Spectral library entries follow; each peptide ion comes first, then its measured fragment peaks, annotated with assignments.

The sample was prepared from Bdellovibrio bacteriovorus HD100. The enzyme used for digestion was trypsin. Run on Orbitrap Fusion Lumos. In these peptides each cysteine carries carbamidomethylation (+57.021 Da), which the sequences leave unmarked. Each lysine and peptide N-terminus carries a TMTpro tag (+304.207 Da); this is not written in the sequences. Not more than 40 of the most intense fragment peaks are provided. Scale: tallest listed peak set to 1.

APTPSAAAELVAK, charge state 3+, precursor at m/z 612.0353
(201.087,0.10) [internal-AE]
(226.822,0.17)
(238.118,0.09)
(239.094,0.06)
(288.202,0.07)
(299.061,0.06)
(327.165,0.07) [internal-PSAA]
(355.069,0.18)
(357.067,0.25)
(361.710,0.11)
(370.716,0.41)
(376.251,0.20) [b1]
(379.721,0.18)
(382.572,0.07)
(397.229,0.07)
(406.234,1.00)
(415.240,0.35)
(441.753,0.08)
(450.758,0.92)
(451.319,0.52) [y1]
(486.277,0.26)
(522.356,0.98) [y2]
(527.244,0.06) [internal-PSAAAE]
(546.356,0.05) [a3]
(550.797,0.05)
(556.341,0.11) [b3-H2O]
(574.351,0.67) [b3]
(621.424,0.46) [y3]
(734.508,0.13) [y4]
(740.424,0.11) [b5-H2O]
(758.436,0.09) [b5]
(829.473,0.16) [b6]
(845.435,0.06)
(857.496,0.05)
(858.493,0.07)
(863.552,0.06) [y5]
(866.470,0.05)
(900.508,0.18) [b7]
(971.545,0.05) [b8]
(1100.590,0.11) [b9]
Chance of being right: 0.99

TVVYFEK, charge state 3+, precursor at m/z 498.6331
(120.080,0.51) [imm F]
(136.075,0.65) [imm Y]
(226.816,0.09)
(226.832,0.03)
(230.170,0.06)
(249.123,0.08) [internal-FE-CO]
(277.117,0.04) [internal-FE]
(281.679,0.04) [y2-H2O^2]
(283.144,0.13) [internal-YF-CO]
(305.214,0.07) [cleaved tag]
(311.138,0.03) [internal-YF]
(362.236,0.03)
(378.267,0.03) [a1]
(388.251,0.04)
(388.287,0.03)
(389.195,0.01)
(406.261,0.36) [b1]
(443.770,0.02)
(450.317,0.02)
(451.319,0.66) [y1]
(461.303,0.03)
(477.335,0.10) [a2]
(487.320,0.09) [b2-H2O]
(505.329,0.79) [b2]
(532.341,0.10)
(562.350,0.14) [y2-H2O]
(564.405,0.06)
(576.403,0.12) [a3]
(580.362,0.54) [y2]
(603.405,0.03)
(604.398,1.00) [b3]
(631.409,0.06)
(634.375,0.02)
(702.445,0.02)
(727.430,0.22) [y3]
(739.466,0.06) [a4]
(767.460,0.28) [b4]
(890.490,0.04) [y4]
(914.529,0.02) [b5]
(915.530,0.02) [b5 13C]
Chance of being right: 0.99

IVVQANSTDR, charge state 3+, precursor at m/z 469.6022
(175.119,0.25) [y1]
(214.479,0.05)
(226.817,0.60)
(226.832,0.19)
(240.278,0.05)
(265.672,0.06)
(273.119,0.06) [y2-NH3]
(304.869,0.05)
(305.215,0.16) [cleaved tag]
(390.304,0.14) [a1]
(418.298,0.68) [b1]
(441.284,0.24)
(451.321,0.13)
(455.305,0.09)
(460.767,1.00)
(477.073,0.07)
(478.224,0.11) [y4]
(517.367,0.98) [b2]
(592.266,0.20) [y5]
(616.436,0.37) [b3]
(619.349,0.09)
(624.271,0.06)
(647.347,0.19)
(663.306,0.32) [y6]
(693.371,0.06)
(745.404,0.07)
(774.339,0.14) [y7-NH3]
(791.362,0.19) [y7]
(1012.429,0.05)
(1156.188,0.09)
Chance of being right: 0.99